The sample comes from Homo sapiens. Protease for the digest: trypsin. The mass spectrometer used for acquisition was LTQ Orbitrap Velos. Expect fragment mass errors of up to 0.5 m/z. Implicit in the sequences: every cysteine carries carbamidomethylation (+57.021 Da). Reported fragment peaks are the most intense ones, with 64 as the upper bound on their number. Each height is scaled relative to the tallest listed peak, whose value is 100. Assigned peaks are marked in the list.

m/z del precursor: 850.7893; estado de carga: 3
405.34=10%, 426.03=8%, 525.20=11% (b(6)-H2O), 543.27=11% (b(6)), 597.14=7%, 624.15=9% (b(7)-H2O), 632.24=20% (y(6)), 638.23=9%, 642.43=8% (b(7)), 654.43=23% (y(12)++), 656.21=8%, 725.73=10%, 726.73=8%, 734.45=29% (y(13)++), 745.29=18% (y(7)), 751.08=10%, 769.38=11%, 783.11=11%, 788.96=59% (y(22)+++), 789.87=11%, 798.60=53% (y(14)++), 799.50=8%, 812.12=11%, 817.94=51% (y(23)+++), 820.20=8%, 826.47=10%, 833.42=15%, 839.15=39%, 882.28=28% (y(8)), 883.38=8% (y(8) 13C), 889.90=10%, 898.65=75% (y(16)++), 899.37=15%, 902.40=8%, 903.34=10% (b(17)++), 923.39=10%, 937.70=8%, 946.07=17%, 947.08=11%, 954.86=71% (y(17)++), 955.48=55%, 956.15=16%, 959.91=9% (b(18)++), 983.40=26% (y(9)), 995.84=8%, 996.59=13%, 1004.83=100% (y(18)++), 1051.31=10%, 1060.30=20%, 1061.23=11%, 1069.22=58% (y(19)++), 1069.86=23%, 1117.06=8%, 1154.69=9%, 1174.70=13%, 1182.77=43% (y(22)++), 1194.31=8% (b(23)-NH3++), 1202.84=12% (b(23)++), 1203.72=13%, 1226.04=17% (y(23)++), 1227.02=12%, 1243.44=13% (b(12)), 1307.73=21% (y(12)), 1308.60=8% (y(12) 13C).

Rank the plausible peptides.
VSGGLEVLAEKCPNLTHLNLSGNK - very high, 99%

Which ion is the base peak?
Peak m/z 1004.83 -> y(18)++: the last 18 residues (VLAEKCPNLTHLNLSGNK), charge 2+.

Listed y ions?
y6, y7, y8, y9, y12, y13, y14, y16, y17, y18, y19, y22 and y23.